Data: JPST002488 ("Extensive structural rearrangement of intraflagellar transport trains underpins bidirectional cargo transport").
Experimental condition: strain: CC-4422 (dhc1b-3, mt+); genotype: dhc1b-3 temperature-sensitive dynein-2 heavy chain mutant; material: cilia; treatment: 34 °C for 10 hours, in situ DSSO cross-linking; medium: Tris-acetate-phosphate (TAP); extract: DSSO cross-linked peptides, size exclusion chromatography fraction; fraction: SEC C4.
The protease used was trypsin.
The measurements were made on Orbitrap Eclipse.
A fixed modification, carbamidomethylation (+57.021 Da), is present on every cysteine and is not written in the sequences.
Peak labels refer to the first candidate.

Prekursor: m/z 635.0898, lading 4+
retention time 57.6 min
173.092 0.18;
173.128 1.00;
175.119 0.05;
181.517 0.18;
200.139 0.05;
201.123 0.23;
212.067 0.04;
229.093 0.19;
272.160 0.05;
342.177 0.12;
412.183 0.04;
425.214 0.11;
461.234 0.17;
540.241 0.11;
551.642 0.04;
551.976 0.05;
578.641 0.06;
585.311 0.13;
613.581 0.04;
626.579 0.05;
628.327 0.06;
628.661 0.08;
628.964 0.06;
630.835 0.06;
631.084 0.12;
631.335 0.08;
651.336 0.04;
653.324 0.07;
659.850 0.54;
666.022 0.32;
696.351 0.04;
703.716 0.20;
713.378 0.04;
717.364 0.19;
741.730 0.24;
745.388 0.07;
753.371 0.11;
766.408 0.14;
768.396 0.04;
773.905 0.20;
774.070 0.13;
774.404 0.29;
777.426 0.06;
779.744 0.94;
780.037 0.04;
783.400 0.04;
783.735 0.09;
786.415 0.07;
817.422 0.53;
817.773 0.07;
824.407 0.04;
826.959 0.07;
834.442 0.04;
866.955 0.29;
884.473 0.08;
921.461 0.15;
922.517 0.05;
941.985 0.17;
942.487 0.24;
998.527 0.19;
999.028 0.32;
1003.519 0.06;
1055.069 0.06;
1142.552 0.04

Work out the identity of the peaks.
175.119,y1
425.214,y3
540.241,y4
653.324,y5
766.408,y6
713.378,y11++
777.426,y12++
826.959,y13++
551.642,y13+++
884.473,y14++
941.985,y15++
628.327,y15+++
998.527,y16++
666.022,y16+++
1055.069,y17++
703.716,y17+++
741.730,y18+++
779.744,y19+++
201.123,b2
412.183,b4-NH3
753.371,b7-NH3
173.128,a2
630.835,parent-NH3++++
229.093,int(NN)
342.177,int(LNN)
551.976,y13+++ M+1
628.661,y15+++ M+1
631.084,parent-NH3++++ M+1
631.335,parent-NH3++++ M+2
942.487,y15++ M+1
999.028,y16++ M+1

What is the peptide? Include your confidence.
SLNNIIDDVKRKPYDLLDYSR (prob. 0.99)